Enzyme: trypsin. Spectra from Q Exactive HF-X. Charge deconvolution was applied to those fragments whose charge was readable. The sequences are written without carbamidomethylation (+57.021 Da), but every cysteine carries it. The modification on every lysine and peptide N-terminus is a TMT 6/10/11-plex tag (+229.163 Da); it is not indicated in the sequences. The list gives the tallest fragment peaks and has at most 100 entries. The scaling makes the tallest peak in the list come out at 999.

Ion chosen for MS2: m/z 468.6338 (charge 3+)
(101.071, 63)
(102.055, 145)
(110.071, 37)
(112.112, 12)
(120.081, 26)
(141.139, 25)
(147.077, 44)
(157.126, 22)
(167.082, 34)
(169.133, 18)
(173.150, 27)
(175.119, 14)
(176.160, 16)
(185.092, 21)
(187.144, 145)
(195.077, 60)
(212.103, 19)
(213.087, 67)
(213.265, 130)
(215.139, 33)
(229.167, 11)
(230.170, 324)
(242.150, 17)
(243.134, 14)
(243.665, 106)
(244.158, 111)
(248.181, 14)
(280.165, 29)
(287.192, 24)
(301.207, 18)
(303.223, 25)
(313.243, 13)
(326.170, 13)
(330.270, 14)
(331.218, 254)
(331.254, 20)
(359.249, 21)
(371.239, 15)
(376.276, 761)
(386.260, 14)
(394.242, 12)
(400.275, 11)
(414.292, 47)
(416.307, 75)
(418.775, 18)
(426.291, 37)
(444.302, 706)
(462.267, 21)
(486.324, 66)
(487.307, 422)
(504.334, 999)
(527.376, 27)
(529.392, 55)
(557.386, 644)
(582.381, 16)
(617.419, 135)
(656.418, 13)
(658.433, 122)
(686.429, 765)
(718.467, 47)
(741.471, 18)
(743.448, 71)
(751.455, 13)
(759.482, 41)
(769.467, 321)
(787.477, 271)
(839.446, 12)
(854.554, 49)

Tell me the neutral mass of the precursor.
The m/z less the proton mass (1.00728), all multiplied by 3, is 1402.880 Da.

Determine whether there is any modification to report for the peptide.
None.

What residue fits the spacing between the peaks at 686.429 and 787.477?
The peaks are 101.048 apart, matching threonine (T) with residue mass 101.048.

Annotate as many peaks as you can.
y2 504.334
b4 686.429
y1 376.276
b2 444.302
b3 557.386
y2-NH3 487.307
cleaved tag 230.170
b5-H2O 769.467
b5 787.477
b1 331.218
E immonium 102.055
internal TL-CO 187.144
y3 617.419
a4 658.433
y2-NH3++ 244.158
a2 416.307
y2-H2O 486.324
Q immonium 101.071
a3 529.392
y4 718.467
a5 759.482
b2-H2O 426.291
internal TL 215.139
a1 303.223
y1-NH3 359.249
internal LQ 242.150
internal LE 243.134

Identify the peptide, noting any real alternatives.
1. TLLETLQK (0.99)